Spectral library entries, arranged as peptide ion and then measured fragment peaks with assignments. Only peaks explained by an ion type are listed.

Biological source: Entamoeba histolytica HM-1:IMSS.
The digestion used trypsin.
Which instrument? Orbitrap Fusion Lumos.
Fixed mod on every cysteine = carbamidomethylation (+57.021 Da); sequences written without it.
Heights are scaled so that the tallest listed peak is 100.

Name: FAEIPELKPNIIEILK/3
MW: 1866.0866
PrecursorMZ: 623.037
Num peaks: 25
187.144 33 y3^2+
191.118 75 a2
219.113 100 b2
242.186 27 y2-H2O
260.197 17 y2
320.161 7 a3
325.187 7 internal PNI
340.186 34 internal EIP
348.155 76 b3
373.281 8 y3
438.272 6 internal PNII
468.282 12 internal PELK
470.296 6 y8^2+
502.325 9 y4
534.345 8 y9^2+
590.887 6 y10^2+
591.388 6 y10^2+ isotope
615.407 6 y5
680.398 13 internal PNIIEI
703.934 68 y12^2+
760.477 8 y13^2+
939.585 81 y8
1067.681 16 y9
1180.766 8 y10
1406.862 10 y12
Certainty: secure, 99%

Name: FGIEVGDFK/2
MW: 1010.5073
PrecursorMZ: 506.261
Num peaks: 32
120.081 100 F immonium
129.102 11 y1-H2O
130.086 5 y1-NH3
143.118 7 internal GI-CO
147.113 12 y1
171.113 5 internal GI
177.102 11 a2
201.124 2 internal EV-CO
205.097 17 b2
211.108 2 internal EV-H2O
215.139 5 internal IE-CO
229.118 1 internal EV
243.134 6 internal IE
272.124 3 internal VGD
276.171 3 y2-H2O
294.181 30 y2
300.155 4 internal GIE
318.181 4 b3
320.123 1 internal GDF
391.198 3 y3-H2O
399.224 1 internal GIEV
401.165 3 internal EVGD
409.207 4 y3
447.226 2 b4
448.222 1 y4-H2O
466.230 16 y4
565.298 22 y5
676.329 9 y6-H2O
694.340 30 y6
807.424 10 y7
846.438 2 y8-H2O
864.445 29 y8
Certainty: secure, 99%

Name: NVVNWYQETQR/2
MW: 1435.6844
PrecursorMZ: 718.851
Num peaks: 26
159.092 8 W immonium
175.119 13 y1
186.124 100 a2
214.119 63 b2
273.136 5 internal NW-CO
295.177 3 b3-H2O
296.161 3 b3-NH3
301.130 4 internal NW
303.177 4 y2
313.187 16 b3
387.199 3 y3-NH3
404.226 10 y3
427.230 6 b4
533.268 11 y4
613.309 4 b5
644.301 4 y5-NH3
661.325 24 y5
710.341 5 parent-NH3^2+
807.364 3 y6-NH3
824.389 48 y6
1010.468 32 y7
1106.507 2 y8-H2O
1107.486 7 y8-NH3
1124.510 71 y8
1206.555 8 y9-NH3
1223.579 50 y9
Certainty: secure, 99%